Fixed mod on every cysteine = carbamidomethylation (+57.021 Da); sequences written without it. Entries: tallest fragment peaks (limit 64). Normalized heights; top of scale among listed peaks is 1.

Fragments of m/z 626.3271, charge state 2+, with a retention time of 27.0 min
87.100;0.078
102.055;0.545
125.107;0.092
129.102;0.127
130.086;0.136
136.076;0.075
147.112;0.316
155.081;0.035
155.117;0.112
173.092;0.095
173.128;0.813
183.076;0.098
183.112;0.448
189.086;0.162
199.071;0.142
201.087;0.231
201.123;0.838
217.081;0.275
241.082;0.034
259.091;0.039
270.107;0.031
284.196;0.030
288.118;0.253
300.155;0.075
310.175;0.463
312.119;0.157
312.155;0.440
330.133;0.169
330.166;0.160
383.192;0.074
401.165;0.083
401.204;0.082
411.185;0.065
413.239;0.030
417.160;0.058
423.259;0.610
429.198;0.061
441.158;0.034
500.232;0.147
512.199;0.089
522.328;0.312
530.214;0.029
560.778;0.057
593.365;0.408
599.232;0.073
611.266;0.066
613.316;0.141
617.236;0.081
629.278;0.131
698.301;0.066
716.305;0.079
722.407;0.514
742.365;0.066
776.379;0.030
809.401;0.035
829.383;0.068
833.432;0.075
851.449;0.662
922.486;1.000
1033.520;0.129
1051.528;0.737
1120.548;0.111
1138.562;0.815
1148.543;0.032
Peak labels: 102.055 = Imm-E, 129.102 = y1-H2O, 130.086 = y1-NH3, 136.076 = Imm-Y, 147.112 = y1, 173.092 = internal-EA-CO, 173.128 = a2, 183.076 = internal-EA-H2O, 183.112 = b2-H2O, 189.086 = internal-SE-CO, 199.071 = internal-SE-H2O, 201.087 = internal-EA, 201.123 = b2, 217.081 = internal-SE, 241.082 = internal-EE-H2O, 259.091 = internal-EE, 270.107 = internal-SEA-H2O, 284.196 = internal-AVL, 288.118 = internal-SEA, 300.155 = internal-EAV, 310.175 = y2, 312.155 = b3-H2O, 330.166 = b3, 383.192 = b4-H2O, 401.165 = internal-AEEA, 401.204 = b4, 413.239 = internal-EAVL, 417.160 = internal-SEAE, 423.259 = y3, 429.198 = internal-EEAV, 522.328 = y4, 560.778 = y10-H2O(2+), 593.365 = y5, 722.407 = y6, 833.432 = y7-H2O, 851.449 = y7, 922.486 = y8, 1033.520 = y9-H2O, 1051.528 = y9, 1120.548 = y10-H2O, 1138.562 = y10
Match: LSEAEEAVLYK
How sure: 0.99
Lower-ranked matches: none close
Molecular formula: C56H90N12O20
Calculated mass: 1250.6394 Da
Share of listed intensity explained: 86%
Bond coverage: 10 of 10

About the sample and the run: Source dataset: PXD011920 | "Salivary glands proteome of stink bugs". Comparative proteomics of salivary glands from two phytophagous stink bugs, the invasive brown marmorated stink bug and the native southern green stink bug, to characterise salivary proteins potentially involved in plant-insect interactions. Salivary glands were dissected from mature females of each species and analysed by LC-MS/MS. The sample: material: salivary glands (mature females); extract: soluble protein, trypsin digest. Enzyme: trypsin. Instrument of acquisition: Q Exactive Plus.